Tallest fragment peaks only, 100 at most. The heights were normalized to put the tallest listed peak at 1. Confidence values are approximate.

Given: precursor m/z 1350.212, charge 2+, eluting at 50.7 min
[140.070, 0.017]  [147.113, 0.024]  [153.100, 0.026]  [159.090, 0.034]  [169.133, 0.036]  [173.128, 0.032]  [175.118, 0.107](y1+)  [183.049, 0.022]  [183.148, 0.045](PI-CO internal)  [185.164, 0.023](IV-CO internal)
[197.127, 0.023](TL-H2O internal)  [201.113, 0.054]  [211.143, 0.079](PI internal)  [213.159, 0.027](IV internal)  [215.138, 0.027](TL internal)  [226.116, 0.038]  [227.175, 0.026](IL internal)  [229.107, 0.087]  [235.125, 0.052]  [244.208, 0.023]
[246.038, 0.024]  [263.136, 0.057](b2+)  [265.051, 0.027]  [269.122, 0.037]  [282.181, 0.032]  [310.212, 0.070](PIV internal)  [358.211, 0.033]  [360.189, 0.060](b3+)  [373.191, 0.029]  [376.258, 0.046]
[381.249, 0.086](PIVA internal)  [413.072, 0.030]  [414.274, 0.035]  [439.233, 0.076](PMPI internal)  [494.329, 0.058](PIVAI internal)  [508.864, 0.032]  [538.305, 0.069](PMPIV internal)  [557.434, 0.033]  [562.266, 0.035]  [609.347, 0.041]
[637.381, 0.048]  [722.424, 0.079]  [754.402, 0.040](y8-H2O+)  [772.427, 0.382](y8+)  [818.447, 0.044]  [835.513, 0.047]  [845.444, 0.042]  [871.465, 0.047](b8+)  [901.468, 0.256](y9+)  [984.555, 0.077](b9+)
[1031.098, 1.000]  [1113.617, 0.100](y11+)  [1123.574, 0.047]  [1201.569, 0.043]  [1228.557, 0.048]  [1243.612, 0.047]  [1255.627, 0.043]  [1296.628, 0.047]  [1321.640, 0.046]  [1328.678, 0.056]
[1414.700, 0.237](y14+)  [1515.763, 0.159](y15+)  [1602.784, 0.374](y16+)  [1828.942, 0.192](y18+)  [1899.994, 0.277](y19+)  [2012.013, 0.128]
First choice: VYPMPIVAILSTGDELVEPTAGTLGR
Match probability: 0.90
Calculated monoisotopic mass: 2698.4252 Da
Cleavages seen: 12 of 25
Observed mass: 2698.409 Da
Order not shown by the fragments: V1-Y2, M4-V7, G13-E15, L16-V17, P19-G25

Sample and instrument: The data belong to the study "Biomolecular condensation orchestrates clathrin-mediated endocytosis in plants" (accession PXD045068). Sample organism: Arabidopsis thaliana. Experimental condition: strain: PSB-D; material: cell suspension culture. The digesting enzyme was trypsin. Note that the instrument was Q Exactive.